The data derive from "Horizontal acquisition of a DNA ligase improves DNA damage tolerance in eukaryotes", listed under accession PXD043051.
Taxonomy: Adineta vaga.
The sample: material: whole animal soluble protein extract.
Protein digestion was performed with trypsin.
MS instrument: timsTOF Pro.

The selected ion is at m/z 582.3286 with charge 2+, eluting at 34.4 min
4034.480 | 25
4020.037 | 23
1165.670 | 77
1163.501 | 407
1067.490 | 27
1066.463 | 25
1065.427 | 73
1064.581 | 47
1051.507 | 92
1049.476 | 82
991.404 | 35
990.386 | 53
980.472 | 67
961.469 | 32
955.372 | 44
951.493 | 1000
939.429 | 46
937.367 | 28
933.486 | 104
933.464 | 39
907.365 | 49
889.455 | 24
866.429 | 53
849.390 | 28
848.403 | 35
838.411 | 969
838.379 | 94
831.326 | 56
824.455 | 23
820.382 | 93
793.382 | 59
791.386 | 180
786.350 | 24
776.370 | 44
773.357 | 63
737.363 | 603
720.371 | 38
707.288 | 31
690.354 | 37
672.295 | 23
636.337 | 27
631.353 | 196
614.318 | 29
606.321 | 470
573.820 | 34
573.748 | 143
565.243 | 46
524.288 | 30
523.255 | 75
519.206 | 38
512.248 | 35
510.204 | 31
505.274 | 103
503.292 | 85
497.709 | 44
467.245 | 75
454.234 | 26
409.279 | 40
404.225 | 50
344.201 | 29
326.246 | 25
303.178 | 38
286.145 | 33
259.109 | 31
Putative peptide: VILTMTTTQR [99%]
Formula: C49H90N14O16S; Error: +4.0 ppm; Backbone bonds with an ion: 8 of 9; Stretches of unproven order: Q9-R10
Ions assigned:
- y2, 303.18
- y3, 404.23
- y4, 505.27
- y5, 606.32
- y6, 737.36
- y7, 838.41
- y8, 951.49
- y9, 1064.58
- b3, 326.25
- y8-H2O, 933.49
- y8-H2O++, 467.25
- b4-H2O, 409.28
- parent-NH3++, 573.82